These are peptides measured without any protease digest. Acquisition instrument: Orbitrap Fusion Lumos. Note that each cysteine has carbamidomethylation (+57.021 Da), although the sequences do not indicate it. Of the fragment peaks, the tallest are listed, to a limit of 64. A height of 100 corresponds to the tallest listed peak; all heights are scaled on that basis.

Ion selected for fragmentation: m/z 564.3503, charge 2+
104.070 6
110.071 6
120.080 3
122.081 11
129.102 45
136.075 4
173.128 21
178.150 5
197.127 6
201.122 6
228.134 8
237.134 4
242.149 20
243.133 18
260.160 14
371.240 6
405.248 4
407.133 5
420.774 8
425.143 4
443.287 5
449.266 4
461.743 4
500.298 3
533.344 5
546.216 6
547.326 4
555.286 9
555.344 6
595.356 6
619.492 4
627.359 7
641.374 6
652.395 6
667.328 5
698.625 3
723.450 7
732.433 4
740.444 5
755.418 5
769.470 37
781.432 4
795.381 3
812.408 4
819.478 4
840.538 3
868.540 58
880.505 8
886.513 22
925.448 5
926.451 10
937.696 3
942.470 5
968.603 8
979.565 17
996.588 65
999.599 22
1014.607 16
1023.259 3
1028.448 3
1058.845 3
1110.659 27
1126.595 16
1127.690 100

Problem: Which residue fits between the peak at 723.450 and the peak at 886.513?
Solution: The peaks are 163.063 apart, matching tyrosine (Y) with residue mass 163.063.

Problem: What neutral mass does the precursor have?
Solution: Subtract 1.00728 from the m/z and multiply the result by 2: 1126.686 Da.

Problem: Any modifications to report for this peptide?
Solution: No, nothing to report.

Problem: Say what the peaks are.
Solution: 1127.690 (p) | 996.588 (b8) | 868.540 (b7) | 769.470 (b6) | 886.513 (y7) | 999.599 (y8) | 242.149 (y2-H2O) | 243.133 (y2-NH3) | 979.565 (b8-NH3) | 260.160 (y2) | 968.603 (a8) | 723.450 (y6) | 652.395 (b5-H2O) | 110.071 (immonium H) | 555.344 (p-H2O++) | 595.356 (y5) | 533.344 (b4) | 405.248 (b3) | 136.075 (immonium Y) | 840.538 (a7) | 500.298 (y8++)

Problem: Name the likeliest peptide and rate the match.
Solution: KLYKHVVQI
Certainty: 99%

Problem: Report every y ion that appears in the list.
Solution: y2, y5, y6, y7 and y8.

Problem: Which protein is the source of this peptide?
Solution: SR-related and CTD-associated factor 4 (SCAF4, O95104, Homo sapiens), residues 38 to 46.

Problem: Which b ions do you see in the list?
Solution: b3, b4, b6, b7 and b8.

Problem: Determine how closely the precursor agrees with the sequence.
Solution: The theoretical value, m/z 564.3504, yields a relative error of -0.2 ppm.